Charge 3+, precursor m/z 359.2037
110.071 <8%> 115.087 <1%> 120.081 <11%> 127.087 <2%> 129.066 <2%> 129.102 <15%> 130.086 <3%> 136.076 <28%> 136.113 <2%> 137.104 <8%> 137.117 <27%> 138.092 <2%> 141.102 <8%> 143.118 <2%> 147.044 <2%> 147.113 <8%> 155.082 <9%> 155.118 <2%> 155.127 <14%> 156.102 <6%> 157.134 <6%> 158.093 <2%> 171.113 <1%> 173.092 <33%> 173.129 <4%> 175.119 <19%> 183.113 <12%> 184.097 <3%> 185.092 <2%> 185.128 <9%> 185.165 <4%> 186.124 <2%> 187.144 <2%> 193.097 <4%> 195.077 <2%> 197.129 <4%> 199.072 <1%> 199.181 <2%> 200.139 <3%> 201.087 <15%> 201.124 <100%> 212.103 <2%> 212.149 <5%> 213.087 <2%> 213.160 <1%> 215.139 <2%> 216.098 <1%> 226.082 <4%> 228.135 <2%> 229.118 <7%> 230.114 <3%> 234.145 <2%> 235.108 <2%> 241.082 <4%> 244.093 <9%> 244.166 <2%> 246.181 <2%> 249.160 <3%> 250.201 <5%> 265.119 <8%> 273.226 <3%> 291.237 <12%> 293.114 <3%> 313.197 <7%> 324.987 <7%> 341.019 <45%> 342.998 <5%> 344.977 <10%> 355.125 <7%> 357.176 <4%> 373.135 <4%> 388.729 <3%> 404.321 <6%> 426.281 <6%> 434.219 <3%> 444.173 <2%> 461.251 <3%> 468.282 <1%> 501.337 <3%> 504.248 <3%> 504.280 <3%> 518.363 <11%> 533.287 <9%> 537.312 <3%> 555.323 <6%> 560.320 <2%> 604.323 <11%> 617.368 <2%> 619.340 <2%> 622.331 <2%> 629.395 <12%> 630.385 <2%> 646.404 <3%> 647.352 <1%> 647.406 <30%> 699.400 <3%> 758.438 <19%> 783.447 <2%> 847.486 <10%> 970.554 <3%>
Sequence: DLAEENLK[Label:13C(6)15N(2)]K[Label:13C(6)15N(2)], probability 99%
Mods: a heavy SILAC label on K8 and a heavy SILAC label on K9; Chemical formula: C33[13C]12H78N8[15N]4O17; Error: +0.1 ppm; Matched intensity: 38%; Backbone bonds with an ion: 7 of 8; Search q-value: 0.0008; Order taken from the database: D1-L2
Marked peaks:
mz,ion
155.127,y1
291.237,y2
404.321,y3
518.363,y4
647.406,y5
388.729,y6^2
847.486,y7
229.118,b2
137.117,y1-H2O
273.226,y2-H2O
501.337,y4-NH3
629.395,y5-H2O
630.385,y5-NH3
758.438,y6-H2O
201.124,a2
355.125,int. EEN-H2O
357.176,int. ENL
373.135,int. EEN
444.173,int. AEEN

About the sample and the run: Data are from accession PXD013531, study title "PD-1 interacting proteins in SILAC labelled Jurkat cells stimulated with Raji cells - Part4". Sample source (organism): Homo sapiens. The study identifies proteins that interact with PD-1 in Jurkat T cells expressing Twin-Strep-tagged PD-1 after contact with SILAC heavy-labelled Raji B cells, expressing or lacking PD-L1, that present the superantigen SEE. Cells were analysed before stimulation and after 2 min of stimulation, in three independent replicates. Experimental condition: strain: Jurkat T cells with heavy-labelled Raji B cells; material: PD-1-OST affinity-purified complexes from cell lysate; extract: Strep-Tactin affinity purification. Digestion was done with trypsin. Instrument used: Orbitrap Fusion Lumos. Multiply charged fragments may be listed at their singly charged m/z, since the data were charge-deconvoluted.